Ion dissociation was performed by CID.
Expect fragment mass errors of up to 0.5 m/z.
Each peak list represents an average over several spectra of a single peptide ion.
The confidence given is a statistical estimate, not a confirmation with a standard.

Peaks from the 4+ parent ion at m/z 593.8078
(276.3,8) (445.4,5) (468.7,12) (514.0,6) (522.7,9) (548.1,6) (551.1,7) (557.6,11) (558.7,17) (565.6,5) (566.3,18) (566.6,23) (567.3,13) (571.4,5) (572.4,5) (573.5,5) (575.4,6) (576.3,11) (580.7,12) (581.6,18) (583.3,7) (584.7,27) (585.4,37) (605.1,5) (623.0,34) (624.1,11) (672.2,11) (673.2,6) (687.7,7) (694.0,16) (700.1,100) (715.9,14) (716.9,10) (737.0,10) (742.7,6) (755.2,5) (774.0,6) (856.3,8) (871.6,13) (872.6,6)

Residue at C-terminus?
K, that is, lysine.

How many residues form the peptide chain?
22 residues long.

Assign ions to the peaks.
583.3 -> y5 | 856.3 -> y8 +GTD | 522.7 -> y10(2+) +ST | 566.6 -> y11(2+) +S | 623.0 -> y12(2+) +I | 672.2 -> y13(2+) +V | 715.9 -> y14(2+) +S | 871.6 -> y17(2+) +PDV | 581.6 -> y17(3+) | 276.3 -> b2 +FQ | 700.1 -> y20(3+) or b13-17(2+)

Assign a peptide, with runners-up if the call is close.
FQNLKPDVSVISSTGTDEHGLK 99%

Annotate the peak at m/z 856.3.
Ion: y8. m/z: 856.3. Corresponds to the last 8 residues (GTDEHGLK), charge 1+.

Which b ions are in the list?
b2.

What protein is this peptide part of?
Probable methionine--tRNA ligase, mitochondrial (SPAC27E2.06c, O14000), residues 51 to 72.

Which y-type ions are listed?
y5, y8, y10, y11, y12, y13, y14 and y17.